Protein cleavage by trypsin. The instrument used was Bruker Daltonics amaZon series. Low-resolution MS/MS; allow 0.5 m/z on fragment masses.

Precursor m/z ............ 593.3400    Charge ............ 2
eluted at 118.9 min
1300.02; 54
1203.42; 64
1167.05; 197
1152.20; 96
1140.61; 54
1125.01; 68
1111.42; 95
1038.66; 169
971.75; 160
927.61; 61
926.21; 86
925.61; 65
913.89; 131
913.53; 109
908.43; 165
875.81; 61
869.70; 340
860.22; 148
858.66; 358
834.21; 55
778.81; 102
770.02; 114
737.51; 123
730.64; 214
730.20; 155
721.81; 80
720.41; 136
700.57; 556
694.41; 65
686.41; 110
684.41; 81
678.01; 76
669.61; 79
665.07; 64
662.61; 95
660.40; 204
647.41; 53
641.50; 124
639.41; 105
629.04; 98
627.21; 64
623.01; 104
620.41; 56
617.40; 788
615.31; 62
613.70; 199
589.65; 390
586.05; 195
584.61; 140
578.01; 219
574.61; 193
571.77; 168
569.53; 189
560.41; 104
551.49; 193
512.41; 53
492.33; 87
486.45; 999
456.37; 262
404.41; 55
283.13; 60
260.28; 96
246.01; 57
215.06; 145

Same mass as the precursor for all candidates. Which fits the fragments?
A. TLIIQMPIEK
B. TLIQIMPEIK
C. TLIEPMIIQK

Final answer: B, TLIQIMPEIK. For the b and y ions, the match counts are 7 for A, 11 for B and 4 for C.

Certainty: near certain, 99%
Annotation: 260.28 (y2 +IK); 486.45 (y4 +PE); 617.40 (y5 +M); 730.64 (y6 +I); 858.66 (y7 +Q); 971.75 (y8 +I); 215.06 (b2 +TL); 456.37 (b4 +IQ); 569.53 (b5 +I); 700.57 (b6 +M); 551.49 (b5-H2O); 584.61 (prec-H2O^2)